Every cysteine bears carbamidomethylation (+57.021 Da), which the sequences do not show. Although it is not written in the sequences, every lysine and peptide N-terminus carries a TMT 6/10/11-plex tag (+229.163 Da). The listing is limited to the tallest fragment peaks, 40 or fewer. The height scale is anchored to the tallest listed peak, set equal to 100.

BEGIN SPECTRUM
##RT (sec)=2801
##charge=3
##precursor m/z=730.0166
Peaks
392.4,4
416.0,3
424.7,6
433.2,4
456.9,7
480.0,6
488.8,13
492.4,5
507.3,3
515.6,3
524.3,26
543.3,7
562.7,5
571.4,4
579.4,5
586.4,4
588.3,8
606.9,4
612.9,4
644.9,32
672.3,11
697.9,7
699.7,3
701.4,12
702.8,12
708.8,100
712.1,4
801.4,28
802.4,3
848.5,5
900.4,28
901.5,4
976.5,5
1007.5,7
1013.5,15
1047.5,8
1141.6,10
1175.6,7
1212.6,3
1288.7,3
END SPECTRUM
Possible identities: {"ELNDM(+15.99)QAQLVEECAHR": 0.99}
PTMs: oxidation on M5
Monoisotopic mass: 2187.0251 Da
Bonds covered: 11 of 15
Precursor neutral mass: 2187.028 Da
Residues whose order the peaks leave open: E1-N3, C13-H15
Assignments:
  488.8 b6++
  507.3 y8++
  524.3 b7++
  543.3 y4+
  571.4 y9++
  579.4 b8-H2O++
  586.4 b3+
  588.3 b8++
  606.9 y10++
  644.9 b9++
  672.3 y5+
  701.4 b4+
  801.4 y6+
  802.4 y6+ 13C
  848.5 b5+
  900.4 y7+
  901.5 y7+ 13C
  976.5 b6+
  1007.5 b15++
  1013.5 y8+
  1047.5 b7+
  1141.6 y9+
  1175.6 b8+
  1212.6 y10+
  1288.7 b9+

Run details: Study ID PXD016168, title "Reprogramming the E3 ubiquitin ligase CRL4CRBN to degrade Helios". Sample: Homo sapiens. Sample details: run type: fraction series; strain: Jurkat; material: cells; health: T-cell acute lymphoblastic leukemia cell line; time: 4 hours; tmt channels: vehicle (DMSO) x3, ALV1 1 µM, ALV2 1 µM; fraction: 8. The digestion used trypsin. The instrument in this experiment was Orbitrap Fusion Lumos; ions were fragmented by CID. MS2 resolution: low (0.5 m/z tolerance).